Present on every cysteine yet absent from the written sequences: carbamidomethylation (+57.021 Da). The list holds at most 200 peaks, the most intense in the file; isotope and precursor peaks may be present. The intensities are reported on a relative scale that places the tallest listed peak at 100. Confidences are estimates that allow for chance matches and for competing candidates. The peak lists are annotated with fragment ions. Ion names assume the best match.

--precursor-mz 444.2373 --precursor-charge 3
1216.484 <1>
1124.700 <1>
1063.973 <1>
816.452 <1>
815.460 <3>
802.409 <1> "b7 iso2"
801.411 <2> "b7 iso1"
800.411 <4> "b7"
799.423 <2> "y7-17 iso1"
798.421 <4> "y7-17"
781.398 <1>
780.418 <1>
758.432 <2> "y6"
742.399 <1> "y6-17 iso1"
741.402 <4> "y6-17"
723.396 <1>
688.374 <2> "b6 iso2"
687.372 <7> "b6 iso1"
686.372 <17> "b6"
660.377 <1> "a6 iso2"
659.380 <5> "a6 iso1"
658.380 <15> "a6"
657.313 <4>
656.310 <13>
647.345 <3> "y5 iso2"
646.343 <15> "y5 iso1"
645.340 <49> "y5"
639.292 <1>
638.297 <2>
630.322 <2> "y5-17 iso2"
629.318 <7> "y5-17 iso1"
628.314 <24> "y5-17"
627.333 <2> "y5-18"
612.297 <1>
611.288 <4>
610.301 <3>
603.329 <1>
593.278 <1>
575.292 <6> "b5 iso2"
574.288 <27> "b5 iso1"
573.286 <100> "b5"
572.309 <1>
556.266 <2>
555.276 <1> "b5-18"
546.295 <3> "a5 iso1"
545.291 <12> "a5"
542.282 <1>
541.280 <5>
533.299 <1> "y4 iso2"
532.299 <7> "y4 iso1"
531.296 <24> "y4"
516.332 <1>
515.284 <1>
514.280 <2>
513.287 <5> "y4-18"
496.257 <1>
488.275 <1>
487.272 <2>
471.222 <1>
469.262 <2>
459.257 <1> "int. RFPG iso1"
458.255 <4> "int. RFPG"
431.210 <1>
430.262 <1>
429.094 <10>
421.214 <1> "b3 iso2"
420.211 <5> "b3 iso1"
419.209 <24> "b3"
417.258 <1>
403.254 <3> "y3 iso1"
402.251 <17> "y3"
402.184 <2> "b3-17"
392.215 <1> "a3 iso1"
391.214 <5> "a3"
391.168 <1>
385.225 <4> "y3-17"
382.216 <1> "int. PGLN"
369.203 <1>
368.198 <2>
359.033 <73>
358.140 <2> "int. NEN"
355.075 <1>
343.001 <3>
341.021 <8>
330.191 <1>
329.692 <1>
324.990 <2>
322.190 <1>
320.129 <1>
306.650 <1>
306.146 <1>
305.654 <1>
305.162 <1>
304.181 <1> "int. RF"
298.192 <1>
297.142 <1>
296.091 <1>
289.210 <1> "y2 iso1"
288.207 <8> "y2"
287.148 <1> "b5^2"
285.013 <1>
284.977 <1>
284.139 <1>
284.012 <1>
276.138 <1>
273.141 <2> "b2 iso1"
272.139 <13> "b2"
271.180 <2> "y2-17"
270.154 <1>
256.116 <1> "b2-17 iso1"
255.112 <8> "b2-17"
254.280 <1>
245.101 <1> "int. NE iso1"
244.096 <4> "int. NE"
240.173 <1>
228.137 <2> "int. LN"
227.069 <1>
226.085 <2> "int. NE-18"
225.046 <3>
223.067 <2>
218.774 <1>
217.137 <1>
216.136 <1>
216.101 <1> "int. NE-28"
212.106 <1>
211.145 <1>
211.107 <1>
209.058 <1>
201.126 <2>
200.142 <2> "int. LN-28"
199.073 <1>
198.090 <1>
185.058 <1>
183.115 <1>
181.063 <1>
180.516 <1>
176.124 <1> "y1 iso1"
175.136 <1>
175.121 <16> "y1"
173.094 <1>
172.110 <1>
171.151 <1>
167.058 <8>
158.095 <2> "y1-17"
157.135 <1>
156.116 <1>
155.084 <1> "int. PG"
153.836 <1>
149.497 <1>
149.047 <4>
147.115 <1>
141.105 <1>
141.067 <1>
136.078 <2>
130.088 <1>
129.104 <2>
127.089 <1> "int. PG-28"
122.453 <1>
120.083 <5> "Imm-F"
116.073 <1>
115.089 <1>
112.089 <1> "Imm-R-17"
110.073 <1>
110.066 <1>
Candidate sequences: {"DRFPGLNENLR": 0.99}
Modified residues: none; Monoisotopic mass: 1329.6789 Da; Precursor mass error: +8.3 ppm; Explained intensity: 71%; Source protein: Dedicator of cytokinesis protein 8 (DOCK8, Q8NF50); Protein's organism: Homo sapiens; Precursor neutral mass: 1329.690 Da; Residues whose order the peaks leave open: D1-R2, P4-G5

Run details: Sample from Homo sapiens. Peptide fragmentation: HCD.